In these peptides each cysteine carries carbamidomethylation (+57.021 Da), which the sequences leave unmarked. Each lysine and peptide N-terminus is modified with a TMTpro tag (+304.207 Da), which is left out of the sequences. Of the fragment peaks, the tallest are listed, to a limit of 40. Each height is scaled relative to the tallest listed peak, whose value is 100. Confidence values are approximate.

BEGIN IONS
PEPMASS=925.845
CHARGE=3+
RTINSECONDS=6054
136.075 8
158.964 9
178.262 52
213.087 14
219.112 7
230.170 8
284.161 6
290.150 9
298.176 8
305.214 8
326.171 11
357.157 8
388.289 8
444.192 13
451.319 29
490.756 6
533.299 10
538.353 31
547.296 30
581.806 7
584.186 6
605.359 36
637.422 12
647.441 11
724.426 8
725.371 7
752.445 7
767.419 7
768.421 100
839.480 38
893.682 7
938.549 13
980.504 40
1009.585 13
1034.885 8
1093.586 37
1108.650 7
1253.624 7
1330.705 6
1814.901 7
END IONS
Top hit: GGSVYPDICTISLVAVSDVSK (prob. 99%)
Modifications: only the fixed ones
Elemental formula: C110[13C]14H205N25[15N]4O39S
Bonds covered: 13 of 20
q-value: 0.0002
Measured neutral mass: 2774.513 Da
Order not shown by the fragments: G1-V4, P6-D7, T10-L13
Assignments:
136.075 Imm-Y
213.087 int PD
305.214 tag ion
326.171 int PDI
451.319 y1
538.353 y2
605.359 b4
637.422 y3
752.445 y4
768.421 b5
839.480 y5
938.549 y6
980.504 b7
1009.585 y7
1093.586 b8
1108.650 y8
1253.624 b9

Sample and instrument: In terms of species, the sample is from Mus musculus. Sample details: material: heart. Protease used: trypsin. Spectra from Orbitrap Fusion Lumos, fragmentation method HCD.